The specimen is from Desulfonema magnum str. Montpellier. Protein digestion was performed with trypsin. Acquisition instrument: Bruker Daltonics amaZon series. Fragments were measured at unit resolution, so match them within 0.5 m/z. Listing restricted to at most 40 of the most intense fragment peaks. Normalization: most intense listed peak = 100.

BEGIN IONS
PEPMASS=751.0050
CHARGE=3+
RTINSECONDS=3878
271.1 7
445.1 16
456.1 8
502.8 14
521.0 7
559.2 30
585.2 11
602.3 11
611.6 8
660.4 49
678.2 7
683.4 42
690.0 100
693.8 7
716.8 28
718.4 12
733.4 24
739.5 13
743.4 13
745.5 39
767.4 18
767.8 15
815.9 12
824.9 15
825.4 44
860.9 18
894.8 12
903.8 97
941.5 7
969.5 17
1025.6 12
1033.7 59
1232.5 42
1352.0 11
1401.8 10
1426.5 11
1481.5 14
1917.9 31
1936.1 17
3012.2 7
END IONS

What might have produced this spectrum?
1) LAMESADTISDIHGGGSPEAHR (confidence 99%)

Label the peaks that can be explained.
  445.1 b4
  502.8 y10(2+)
  559.2 y11(2+) or b11-H2O(2+)
  585.2 b6-H2O
  660.4 y13(2+)
  678.2 y6-H2O
  690.0 y20(3+)
  716.8 y14(2+)
  718.4 b7
  767.4 y15(2+)
  815.9 y16-H2O(2+)
  824.9 y16(2+)
  860.9 y17(2+)
  894.8 y18-H2O(2+)
  903.8 y18(2+)
  1033.7 y20(2+)
  1232.5 y12
  1936.1 y19

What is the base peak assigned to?
mz=690.0; ion=y20(3+); description=the last 20 residues (MESADTISDIHGGGSPEAHR), charge 3+